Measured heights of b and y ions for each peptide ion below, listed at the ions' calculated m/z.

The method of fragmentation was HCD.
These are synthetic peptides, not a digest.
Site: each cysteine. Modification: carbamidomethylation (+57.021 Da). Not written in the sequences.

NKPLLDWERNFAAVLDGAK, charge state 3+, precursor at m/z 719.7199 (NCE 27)
147.1128 22 y1
243.1452 99 b2
275.1714 55 y3
390.1983 11 y4
503.2824 22 y5
738.8834 55 y13 2+
796.3968 22 y14 2+
852.9388 33 y15 2+
909.4809 33 y16 2+
958.0073 999 y17 2+

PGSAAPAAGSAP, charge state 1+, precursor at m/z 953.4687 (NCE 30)
155.0815 30 b2
187.1077 170 y2
242.1135 130 b3
313.1506 509 b4
331.1612 20 y4
384.1878 370 b5
402.1983 30 y5
473.2354 80 y6
481.2405 360 b6
552.2776 539 b7
570.2882 30 y7
623.3148 100 b8
641.3253 799 y8
680.3362 10 b9
712.3624 50 y9
767.3682 999 b10

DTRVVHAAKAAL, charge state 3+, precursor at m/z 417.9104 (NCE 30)
132.1019 529 y1
203.1390 200 y2
217.0819 40 b2
236.6293 30 b4 2+
274.1761 20 y3
341.2057 539 y7 2+
354.6930 829 b6 2+
373.1830 180 b3
390.2116 340 b7 2+
402.2711 120 y4
425.7301 240 b8 2+
472.2514 390 b4
473.3082 220 y5
489.7776 290 b9 2+
525.2961 519 b10 2+
544.3453 450 y6
560.8147 290 b11 2+
571.3198 999 b5
681.4042 90 y7
708.3787 110 b6
779.4158 50 b7
850.4530 110 b8

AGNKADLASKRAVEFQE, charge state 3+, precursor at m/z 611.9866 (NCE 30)
129.0659 111 b2
148.0604 523 y1
243.1088 63 b3
276.1190 127 y2
335.6796 32 b7 2+
371.2037 111 b4
423.1874 63 y3
442.2408 127 b5
556.8122 63 b11 2+
557.2678 396 b6
592.3307 95 b12 2+
639.3461 95 y11 2+
641.8649 333 b13 2+
670.3519 190 b7
696.8595 48 y12 2+
706.3862 840 b14 2+
732.3781 159 y13 2+
741.3890 143 b8
779.9205 999 b15 2+
843.9497 349 b16 2+
853.4470 79 y15 2+

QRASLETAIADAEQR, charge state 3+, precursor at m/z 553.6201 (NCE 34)
175.1190 100 y1
303.1775 240 y2
343.1850 40 b6 2+
356.2041 20 b3
393.7089 120 b7 2+
429.2274 50 b8 2+
432.2201 80 y3
443.2361 50 b4
503.2572 470 y4
556.3202 130 b5
618.2842 539 y5
685.3628 260 b6
689.3213 999 y6
786.4105 170 b7
802.4053 380 y7
857.4476 629 b8
873.4424 90 y8
970.5316 50 b9
974.4902 40 y9

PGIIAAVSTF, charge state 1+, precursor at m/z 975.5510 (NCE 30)
155.0815 220 b2
166.0863 10 y1
267.1339 20 y2
268.1656 769 b3
354.1660 30 y3
381.2496 480 b4
452.2867 509 b5
453.2344 10 y4
523.3239 999 b6
595.3086 20 y6
622.3923 310 b7
709.4243 90 b8
810.4720 30 b9

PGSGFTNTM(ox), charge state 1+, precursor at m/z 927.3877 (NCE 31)
155.0815 174 b2
166.0532 238 y1
242.1135 317 b3
267.1009 602 y2
299.1350 507 b4
381.1439 222 y3
446.2034 999 b5
482.1915 412 y4
547.2511 888 b6
629.2599 143 y5
661.2940 967 b7
762.3417 539 b8
830.3349 111 y8

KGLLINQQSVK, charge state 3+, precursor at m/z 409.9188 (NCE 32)
147.1128 350 y1
186.1237 50 b2
231.1396 30 y4 2+
246.1812 90 y2
299.2078 280 b3
333.2133 200 y3
412.2918 999 b4
461.2718 110 y4
525.3759 190 b5
589.3304 90 y5
639.4188 30 b6
703.3734 160 y6

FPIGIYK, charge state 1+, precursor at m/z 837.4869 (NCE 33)
147.1128 170 y1
245.1284 390 b2
310.1761 609 y2
358.2125 120 b3
415.2340 969 b4
423.2602 170 y3
480.2816 999 y4
528.3181 649 b5
593.3657 120 y5
690.4185 569 y6
691.3813 240 b6